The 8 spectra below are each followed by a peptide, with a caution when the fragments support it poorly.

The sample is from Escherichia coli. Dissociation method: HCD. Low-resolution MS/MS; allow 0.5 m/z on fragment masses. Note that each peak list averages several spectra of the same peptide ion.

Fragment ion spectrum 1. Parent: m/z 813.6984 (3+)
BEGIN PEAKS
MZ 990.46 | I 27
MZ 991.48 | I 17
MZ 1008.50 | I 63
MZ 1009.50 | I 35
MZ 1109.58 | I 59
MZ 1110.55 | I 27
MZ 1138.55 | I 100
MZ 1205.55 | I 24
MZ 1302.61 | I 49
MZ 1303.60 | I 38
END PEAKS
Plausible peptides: {"DVRPPAGWEEPGASNNSGDN(deam)GSPK": "tentative", "DVRPPAGWEEPGASN(deam)NSGDNGSPK": "speculative", "DVRPPAGWEEPGASNN(deam)SGDNGSPK": "speculative"}
The peaks do not settle the modification site.
Fragment assignments (top candidate):
mz,ion
990.46,y10
991.48,y10 M+1
1008.50,b9
1009.50,b9 M+1
1205.55,y13
1302.61,y14
1303.60,y14 M+1

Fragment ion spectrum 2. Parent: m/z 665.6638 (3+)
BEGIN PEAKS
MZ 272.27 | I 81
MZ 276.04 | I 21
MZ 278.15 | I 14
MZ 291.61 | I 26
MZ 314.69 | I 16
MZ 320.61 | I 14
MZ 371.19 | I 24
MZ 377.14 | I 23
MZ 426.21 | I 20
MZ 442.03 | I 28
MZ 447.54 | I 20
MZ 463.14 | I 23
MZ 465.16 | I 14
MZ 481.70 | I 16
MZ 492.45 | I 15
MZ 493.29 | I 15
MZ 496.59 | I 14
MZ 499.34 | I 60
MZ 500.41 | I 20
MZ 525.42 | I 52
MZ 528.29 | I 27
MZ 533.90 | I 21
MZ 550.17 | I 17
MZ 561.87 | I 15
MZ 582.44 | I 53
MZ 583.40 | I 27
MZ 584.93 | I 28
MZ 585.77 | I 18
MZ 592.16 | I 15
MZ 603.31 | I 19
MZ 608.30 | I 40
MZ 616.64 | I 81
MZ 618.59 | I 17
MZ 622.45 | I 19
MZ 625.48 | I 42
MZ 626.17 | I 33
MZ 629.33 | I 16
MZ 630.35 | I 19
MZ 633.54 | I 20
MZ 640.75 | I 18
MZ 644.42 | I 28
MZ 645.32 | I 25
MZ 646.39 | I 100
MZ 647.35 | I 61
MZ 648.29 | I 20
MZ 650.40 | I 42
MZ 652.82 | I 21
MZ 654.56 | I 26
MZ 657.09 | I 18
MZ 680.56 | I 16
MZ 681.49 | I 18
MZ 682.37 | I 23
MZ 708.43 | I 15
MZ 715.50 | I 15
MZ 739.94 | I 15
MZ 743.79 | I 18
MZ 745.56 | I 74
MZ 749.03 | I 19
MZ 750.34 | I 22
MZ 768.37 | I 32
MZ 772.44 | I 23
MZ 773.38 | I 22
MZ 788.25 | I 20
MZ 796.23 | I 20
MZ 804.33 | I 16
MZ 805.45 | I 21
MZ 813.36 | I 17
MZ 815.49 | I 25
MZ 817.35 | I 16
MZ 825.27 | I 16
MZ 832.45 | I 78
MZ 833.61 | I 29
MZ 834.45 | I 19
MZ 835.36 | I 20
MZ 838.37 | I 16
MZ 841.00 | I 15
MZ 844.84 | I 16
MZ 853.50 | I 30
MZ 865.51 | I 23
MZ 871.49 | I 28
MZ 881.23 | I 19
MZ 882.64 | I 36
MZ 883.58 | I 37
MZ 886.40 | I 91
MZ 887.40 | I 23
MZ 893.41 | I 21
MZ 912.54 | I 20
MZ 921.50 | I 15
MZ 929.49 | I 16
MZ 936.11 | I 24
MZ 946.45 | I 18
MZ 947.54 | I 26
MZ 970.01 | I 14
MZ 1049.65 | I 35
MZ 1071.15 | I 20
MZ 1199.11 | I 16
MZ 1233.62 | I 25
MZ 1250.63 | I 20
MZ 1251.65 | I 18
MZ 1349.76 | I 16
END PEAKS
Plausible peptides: {"KL(+6)M(ox)TEFNYNSVM(ox)QVPR": "firm"}
Calculated mass: 1993.9697 Da
Fragment assignments:
mz,ion
272.27,y2
371.19,y3
499.34,y4
500.41,y4 M+1
525.42,b8^2+
582.44,b9^2+
625.48,b5
626.17,b10^2+
646.39,y5
745.56,y6
749.03,b12^2+
750.34,y12^2+
772.44,b6
815.49,y7-NH3
832.45,y7
833.61,y7 M+1
853.50,b14-H2O^2+
886.40,b7
887.40,b7 M+1
946.45,y8
1049.65,b8
1250.63,b10
1251.65,b10 M+1
1349.76,b11

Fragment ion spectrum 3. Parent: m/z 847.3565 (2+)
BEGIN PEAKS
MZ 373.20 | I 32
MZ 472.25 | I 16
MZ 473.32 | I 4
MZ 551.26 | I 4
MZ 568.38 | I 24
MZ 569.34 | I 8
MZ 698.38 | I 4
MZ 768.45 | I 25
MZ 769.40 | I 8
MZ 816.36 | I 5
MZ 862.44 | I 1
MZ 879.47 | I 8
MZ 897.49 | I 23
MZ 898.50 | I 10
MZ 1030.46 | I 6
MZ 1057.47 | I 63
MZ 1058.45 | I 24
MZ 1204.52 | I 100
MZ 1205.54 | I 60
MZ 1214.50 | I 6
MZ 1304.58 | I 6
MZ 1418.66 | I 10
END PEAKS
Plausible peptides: {"EM(ox)NVFC(cam)EAEGQAHR": "good"}
Calculated mass: 1692.6984 Da
Fragment assignments:
mz,ion
373.20,b3-H2O
472.25,b4-H2O
551.26,y5-NH3
568.38,y5
569.34,y5 M+1
768.45,y7
879.47,y8-H2O
897.49,y8
898.50,y8 M+1
1057.47,y9
1058.45,y9 M+1
1204.52,y10
1205.54,y10 M+1

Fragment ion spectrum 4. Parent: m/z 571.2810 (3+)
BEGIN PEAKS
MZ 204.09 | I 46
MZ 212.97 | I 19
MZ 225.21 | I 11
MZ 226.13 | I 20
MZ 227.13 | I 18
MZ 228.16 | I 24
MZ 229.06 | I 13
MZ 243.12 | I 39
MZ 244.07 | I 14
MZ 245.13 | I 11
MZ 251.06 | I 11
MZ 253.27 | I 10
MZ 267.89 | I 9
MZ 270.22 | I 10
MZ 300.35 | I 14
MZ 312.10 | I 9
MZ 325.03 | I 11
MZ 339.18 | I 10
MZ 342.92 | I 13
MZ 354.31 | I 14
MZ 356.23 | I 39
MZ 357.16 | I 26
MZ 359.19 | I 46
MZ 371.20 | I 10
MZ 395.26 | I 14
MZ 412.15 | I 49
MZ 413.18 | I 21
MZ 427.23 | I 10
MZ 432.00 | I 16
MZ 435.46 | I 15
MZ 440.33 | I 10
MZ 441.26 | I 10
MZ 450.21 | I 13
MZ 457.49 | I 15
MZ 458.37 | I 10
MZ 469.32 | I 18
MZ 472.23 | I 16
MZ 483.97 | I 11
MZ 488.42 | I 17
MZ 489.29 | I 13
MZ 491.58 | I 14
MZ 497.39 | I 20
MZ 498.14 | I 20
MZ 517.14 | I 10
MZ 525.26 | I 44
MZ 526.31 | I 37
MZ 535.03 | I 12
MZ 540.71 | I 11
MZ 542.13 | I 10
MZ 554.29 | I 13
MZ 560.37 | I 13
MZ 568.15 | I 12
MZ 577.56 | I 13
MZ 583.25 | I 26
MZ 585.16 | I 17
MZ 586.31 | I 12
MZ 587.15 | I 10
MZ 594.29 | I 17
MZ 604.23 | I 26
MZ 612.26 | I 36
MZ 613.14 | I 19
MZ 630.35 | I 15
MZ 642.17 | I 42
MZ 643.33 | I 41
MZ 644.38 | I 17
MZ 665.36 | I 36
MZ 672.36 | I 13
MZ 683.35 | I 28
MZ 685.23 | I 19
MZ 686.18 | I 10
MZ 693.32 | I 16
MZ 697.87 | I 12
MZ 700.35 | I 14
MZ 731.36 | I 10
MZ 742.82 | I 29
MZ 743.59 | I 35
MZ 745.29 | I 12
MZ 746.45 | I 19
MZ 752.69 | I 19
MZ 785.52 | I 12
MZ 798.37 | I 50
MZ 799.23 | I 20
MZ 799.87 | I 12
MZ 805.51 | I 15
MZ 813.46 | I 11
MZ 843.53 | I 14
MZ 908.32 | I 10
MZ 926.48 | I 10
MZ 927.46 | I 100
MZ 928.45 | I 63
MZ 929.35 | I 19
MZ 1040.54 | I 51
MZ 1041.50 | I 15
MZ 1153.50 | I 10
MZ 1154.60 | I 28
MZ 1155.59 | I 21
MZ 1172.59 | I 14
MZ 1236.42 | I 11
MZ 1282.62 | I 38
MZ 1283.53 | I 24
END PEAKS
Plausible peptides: {"Q(pyro)YHLSAN(deam)EINQIINA": "firm"}
Calculated mass: 1710.8213 Da
Fragment assignments:
mz,ion
204.09,y2
412.15,b3
525.26,b4
594.29,b5-H2O
612.26,b5
613.14,b5 M+1
642.17,b11^2+
665.36,b6-H2O
672.36,y6
683.35,b6
785.52,y7
798.37,b7
799.23,b7 M+1
927.46,b8
928.45,b8 M+1
1040.54,b9
1041.50,b9 M+1
1154.60,b10
1155.59,b10 M+1
1282.62,b11
1283.53,b11 M+1

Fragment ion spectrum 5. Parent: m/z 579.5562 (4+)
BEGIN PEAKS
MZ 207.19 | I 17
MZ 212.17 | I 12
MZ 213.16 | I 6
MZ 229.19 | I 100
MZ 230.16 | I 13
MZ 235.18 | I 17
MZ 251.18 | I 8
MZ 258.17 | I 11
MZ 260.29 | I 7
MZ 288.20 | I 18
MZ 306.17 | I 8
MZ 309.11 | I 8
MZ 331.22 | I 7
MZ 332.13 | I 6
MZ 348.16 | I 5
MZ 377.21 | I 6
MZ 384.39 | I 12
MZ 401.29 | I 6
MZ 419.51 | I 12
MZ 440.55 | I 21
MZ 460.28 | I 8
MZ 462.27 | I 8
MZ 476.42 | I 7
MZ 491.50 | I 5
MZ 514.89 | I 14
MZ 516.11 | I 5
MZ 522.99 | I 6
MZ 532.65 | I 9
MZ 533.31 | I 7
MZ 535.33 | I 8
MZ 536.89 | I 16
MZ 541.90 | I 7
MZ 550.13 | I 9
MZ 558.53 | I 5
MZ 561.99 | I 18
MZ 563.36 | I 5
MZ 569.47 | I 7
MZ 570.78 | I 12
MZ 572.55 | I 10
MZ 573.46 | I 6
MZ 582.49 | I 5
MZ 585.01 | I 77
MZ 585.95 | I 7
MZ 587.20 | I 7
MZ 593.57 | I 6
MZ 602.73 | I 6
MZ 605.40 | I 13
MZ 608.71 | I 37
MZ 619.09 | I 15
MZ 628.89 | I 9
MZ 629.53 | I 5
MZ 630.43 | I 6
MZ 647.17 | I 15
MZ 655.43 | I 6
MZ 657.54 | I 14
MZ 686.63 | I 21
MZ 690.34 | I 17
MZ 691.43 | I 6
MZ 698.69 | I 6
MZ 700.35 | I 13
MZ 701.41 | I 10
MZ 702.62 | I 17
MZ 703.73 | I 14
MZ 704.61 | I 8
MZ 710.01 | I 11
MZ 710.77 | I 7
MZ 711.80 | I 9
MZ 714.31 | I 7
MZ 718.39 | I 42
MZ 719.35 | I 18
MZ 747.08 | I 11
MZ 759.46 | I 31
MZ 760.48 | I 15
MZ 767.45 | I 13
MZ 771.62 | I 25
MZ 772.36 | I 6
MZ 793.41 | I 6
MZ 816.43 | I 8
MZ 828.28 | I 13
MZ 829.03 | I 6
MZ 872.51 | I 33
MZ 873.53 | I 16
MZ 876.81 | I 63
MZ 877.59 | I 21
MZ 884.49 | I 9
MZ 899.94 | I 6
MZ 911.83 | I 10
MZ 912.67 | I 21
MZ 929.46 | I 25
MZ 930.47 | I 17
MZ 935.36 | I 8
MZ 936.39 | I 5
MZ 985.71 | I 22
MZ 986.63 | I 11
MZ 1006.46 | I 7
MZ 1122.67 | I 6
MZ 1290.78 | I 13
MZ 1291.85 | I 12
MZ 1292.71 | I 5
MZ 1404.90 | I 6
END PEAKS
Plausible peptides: {"DAASFAPLHN(deam)PAHLIGIEEALK": "firm"}
Calculated mass: 2314.1957 Da
Fragment assignments:
mz,ion
258.17,b3
260.29,y2
331.22,y3
460.28,y4
535.33,a6
561.99,b11^2+ or y10^2+
563.36,b6
585.01,y16^3+
608.71,y17^3+
702.62,y6
759.46,y7
760.48,y7 M+1
872.51,y8
873.53,y8 M+1
876.81,y16^2+
912.67,y17^2+
985.71,y9
986.63,y9 M+1
1290.78,y12
1291.85,y12 M+1

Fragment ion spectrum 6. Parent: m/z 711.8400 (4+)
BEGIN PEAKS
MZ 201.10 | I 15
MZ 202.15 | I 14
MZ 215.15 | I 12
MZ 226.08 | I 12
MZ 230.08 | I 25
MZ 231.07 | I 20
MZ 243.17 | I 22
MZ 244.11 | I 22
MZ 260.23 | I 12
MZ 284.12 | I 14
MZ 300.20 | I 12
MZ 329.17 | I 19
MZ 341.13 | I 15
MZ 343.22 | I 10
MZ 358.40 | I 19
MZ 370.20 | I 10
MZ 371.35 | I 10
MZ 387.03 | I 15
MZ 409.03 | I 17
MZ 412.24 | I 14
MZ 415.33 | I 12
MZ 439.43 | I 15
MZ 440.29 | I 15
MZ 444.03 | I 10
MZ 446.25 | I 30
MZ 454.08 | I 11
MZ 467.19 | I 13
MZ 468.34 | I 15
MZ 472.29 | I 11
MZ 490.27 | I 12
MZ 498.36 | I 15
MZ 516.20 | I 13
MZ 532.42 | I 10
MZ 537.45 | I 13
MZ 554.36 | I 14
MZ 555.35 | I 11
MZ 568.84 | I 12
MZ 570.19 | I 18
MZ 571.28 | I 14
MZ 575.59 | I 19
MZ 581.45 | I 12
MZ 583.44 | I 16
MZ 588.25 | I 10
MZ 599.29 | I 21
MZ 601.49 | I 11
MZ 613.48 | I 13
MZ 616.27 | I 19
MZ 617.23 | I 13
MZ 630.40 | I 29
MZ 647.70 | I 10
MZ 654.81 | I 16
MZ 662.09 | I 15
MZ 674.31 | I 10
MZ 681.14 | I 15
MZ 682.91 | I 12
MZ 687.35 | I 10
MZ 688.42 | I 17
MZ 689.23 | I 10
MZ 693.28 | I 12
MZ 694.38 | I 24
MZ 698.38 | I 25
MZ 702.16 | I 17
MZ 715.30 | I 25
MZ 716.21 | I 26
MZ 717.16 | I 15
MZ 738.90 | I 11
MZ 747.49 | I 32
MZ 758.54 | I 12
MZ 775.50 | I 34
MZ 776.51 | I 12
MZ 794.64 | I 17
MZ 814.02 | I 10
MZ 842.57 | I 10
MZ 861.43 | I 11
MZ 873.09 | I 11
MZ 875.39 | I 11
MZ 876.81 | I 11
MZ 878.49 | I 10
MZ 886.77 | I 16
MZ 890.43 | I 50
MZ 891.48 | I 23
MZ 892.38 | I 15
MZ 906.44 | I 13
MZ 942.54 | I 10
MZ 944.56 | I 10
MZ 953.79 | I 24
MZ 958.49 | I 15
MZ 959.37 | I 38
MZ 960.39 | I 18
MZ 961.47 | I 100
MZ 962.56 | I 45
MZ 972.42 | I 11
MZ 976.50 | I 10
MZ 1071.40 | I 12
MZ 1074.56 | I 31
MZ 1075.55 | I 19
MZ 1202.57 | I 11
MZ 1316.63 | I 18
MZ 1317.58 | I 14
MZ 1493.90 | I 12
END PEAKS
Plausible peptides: {"NDVDDGVQDIQN(deam)DVNQLADSLESVLK": "tentative", "NDVDDGVQDIQNDVN(deam)QLADSLESVLK": "speculative", "N(deam)DVDDGVQDIQNDVNQLADSLESVLK": "speculative"}
The peaks do not settle the modification site.
Fragment assignments (top candidate):
mz,ion
230.08,b2
243.17,y2-NH3
260.23,y2
329.17,b3
446.25,y4
588.25,a6
616.27,b6
687.35,a7
688.42,y6
689.23,y6 M+1
715.30,b7
775.50,y7
776.51,y7 M+1
890.43,y8
891.48,y8 M+1
942.54,b17^2+
961.47,y9
962.56,y9 M+1
1071.40,b10
1074.56,y10
1075.55,y10 M+1
1202.57,y11
1316.63,y12
1317.58,y12 M+1

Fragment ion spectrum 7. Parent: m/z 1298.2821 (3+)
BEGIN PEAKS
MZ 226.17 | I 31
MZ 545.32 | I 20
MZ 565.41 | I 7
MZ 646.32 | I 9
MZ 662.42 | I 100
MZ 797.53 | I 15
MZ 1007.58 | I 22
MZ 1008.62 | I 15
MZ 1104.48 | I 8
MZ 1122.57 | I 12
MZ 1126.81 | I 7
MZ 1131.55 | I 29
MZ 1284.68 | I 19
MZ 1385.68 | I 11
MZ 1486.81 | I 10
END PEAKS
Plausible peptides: {"KTL(+6)VYC(cam)SEGSPEGFN(deam)PQLFTSGTTYDASSVPLYNR": "tentative"}
Fragment assignments:
mz,ion
565.41,y4
662.42,y5
1104.48,y10-NH3
1131.55,b10
1284.68,y11
1385.68,y12
1486.81,y13

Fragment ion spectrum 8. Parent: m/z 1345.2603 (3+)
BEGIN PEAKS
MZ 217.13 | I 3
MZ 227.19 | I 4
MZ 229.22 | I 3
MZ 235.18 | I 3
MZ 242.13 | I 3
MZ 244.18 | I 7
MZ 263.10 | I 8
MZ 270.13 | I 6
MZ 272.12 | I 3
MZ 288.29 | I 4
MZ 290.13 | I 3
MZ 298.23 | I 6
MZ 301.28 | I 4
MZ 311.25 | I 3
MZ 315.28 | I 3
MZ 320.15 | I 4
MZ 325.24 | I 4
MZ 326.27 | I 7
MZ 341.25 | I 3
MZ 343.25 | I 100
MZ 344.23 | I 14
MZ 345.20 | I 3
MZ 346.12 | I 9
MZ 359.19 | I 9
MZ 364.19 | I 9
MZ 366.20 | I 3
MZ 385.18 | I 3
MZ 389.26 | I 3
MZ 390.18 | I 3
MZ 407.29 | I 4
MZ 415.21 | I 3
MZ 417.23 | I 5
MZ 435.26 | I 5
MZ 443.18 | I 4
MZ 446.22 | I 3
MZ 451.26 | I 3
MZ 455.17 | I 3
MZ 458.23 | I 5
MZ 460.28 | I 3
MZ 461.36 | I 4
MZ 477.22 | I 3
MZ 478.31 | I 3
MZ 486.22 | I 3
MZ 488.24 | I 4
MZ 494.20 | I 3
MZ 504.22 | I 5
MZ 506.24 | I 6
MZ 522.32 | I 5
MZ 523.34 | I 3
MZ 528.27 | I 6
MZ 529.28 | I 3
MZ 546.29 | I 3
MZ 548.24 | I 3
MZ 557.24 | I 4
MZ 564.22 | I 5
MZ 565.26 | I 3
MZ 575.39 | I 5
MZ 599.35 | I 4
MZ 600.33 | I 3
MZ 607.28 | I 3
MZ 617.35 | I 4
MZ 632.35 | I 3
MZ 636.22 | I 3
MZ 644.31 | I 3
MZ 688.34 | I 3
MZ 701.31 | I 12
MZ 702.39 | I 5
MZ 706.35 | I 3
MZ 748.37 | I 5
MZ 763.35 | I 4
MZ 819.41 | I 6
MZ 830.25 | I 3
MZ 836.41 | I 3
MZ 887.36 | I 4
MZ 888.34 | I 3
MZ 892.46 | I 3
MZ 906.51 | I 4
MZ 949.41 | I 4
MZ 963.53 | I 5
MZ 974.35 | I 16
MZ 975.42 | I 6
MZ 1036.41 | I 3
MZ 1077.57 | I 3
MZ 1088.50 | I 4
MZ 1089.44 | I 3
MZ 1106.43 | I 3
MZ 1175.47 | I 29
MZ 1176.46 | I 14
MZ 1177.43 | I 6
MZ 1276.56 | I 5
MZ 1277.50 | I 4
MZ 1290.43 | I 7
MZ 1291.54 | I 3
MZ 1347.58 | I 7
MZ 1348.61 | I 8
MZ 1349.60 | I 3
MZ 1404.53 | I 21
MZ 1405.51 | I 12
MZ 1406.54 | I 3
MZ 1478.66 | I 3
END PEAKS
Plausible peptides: {"FDTAAMSIGALSPEAHEALAEAMN(deam)SIGGN(deam)SNSGEGGEDPAR": "speculative", "FDTAAMSIGALSPEAHEALAEAMN(deam)SIGGNSN(deam)SGEGGEDPAR": "speculative", "FDTAAMSIGALSPEAHEALAEAMNSIGGN(deam)SN(deam)SGEGGEDPAR": "speculative"}
The peaks do not settle the modification site.
Fragment assignments (top candidate):
mz,ion
235.18,a2
263.10,b2
325.24,y3-H2O
343.25,y3
346.12,b3-H2O
364.19,b3
435.26,b4
458.23,y4
506.24,b5
644.31,y6
701.31,y7
702.39,y7 M+1
819.41,b8-H2O
887.36,y9
974.35,y10
975.42,y10 M+1
1088.50,y11
1089.44,y11 M+1
1175.47,y12
1176.46,y12 M+1
1290.43,y13
1291.54,y13 M+1
1347.58,y14
1404.53,y15
1405.51,y15 M+1
1478.66,y30^2+